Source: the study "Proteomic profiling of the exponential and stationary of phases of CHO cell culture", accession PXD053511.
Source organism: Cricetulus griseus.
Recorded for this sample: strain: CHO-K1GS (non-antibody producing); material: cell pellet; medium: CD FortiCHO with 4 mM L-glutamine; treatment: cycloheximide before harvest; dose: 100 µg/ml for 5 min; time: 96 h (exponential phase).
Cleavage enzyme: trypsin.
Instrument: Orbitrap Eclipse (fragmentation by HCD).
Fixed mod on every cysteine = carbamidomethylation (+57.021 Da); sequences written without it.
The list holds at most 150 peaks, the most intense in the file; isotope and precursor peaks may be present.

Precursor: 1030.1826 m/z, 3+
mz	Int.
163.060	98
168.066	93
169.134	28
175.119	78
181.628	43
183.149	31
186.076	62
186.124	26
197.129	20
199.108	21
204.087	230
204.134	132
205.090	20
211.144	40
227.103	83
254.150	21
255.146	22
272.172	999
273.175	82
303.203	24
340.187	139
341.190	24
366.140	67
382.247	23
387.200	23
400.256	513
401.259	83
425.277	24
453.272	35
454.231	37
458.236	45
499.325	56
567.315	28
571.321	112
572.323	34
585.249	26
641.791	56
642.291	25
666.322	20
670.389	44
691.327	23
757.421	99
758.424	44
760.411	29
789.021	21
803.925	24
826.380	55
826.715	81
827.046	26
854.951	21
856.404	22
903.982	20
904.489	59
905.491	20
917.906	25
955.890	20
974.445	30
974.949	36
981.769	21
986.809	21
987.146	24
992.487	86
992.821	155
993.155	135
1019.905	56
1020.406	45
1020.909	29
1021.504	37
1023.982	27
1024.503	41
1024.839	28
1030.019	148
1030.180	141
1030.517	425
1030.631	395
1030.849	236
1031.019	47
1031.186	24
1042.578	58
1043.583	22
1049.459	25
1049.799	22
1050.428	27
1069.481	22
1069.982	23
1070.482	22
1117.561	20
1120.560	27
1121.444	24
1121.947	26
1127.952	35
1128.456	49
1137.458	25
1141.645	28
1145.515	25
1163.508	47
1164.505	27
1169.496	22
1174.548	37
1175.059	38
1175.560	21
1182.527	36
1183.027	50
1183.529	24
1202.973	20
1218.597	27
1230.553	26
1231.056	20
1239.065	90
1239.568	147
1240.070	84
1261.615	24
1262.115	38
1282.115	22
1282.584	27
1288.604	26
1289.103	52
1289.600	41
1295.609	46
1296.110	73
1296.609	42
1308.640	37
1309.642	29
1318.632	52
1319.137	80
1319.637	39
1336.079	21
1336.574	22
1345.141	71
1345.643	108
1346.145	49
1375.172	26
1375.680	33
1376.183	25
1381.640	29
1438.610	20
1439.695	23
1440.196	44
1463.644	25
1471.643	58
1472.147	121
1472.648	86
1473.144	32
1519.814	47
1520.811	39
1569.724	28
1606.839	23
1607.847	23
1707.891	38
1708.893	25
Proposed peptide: IPEINSSDMSAHVTSPSGHVTEAEIVPVGK
Probability: 99%
Alternatives: -
Molecular formula: C132H214N36O47S
Monoisotopic mass: 3087.5183 Da
Error: +2.5 ppm
Backbone bonds with an ion: 19 of 29
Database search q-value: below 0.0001
Observed mass: 3087.526 Da
Order not shown by the fragments: S6-D8, M9-A11, P16-H19, T21-A23, G29-K30
Assigned peaks:
400.256: y4+
1030.517: prec+++ isotope
1030.849: prec+++ 2nd isotope
992.821: y29+++ isotope
1239.568: b24++ isotope
1030.180: prec+++
340.187: b3+
993.155: y29+++ 2nd isotope
204.134: y2+
571.321: y11++
1345.643: b26++ isotope
1239.065: b24++
992.487: y29+++
1240.070: b24++ 2nd isotope
401.259: y4+ isotope
1319.137: y26++ isotope
1296.110: b25++ isotope
1345.141: b26++
1042.578: y10+
641.791: b12++
499.325: y5+
1318.632: y26++
1346.145: b26++ 2nd isotope
1519.814: y15+
1295.609: b25++
1440.196: y28++ isotope
1296.609: b25++ 2nd isotope
1024.503: prec-NH3+++
211.144: b2+
1520.811: y15+ isotope
1319.637: y26++ 2nd isotope
1707.891: y17+
1262.115: y25++ isotope
1175.059: b23++ isotope
454.231: internal-PEIN
1174.548: b23++
974.949: b19++ isotope
453.272: b4+
1375.680: y27++ isotope
183.149: a2+
974.445: b19++
1381.640: b13+
760.411: y15++
1569.724: b15+
1024.839: prec-NH3+++ isotope
1141.645: y11+
567.315: b5+
1282.584: b12+
1023.982: b20++
1375.172: y27++
186.124: y2-H2O+
1230.553: b24-NH3++
642.291: b12++ isotope
1145.515: b11+
1376.183: y27++ 2nd isotope
1708.893: y17+ isotope
1261.615: y25++
303.203: y3+
425.277: a4+
1031.186: prec+++ 3rd isotope
803.925: y16++
341.190: b3+ isotope
691.327: b13++
1607.847: y16+ isotope
1439.695: y28++
382.247: y4-H2O+
1606.839: y16+
1043.583: y10+ isotope
856.404: b8+
1175.560: b23++ 2nd isotope
254.150: internal-PVG
1231.056: b24-NH3++ isotope
903.982: y18++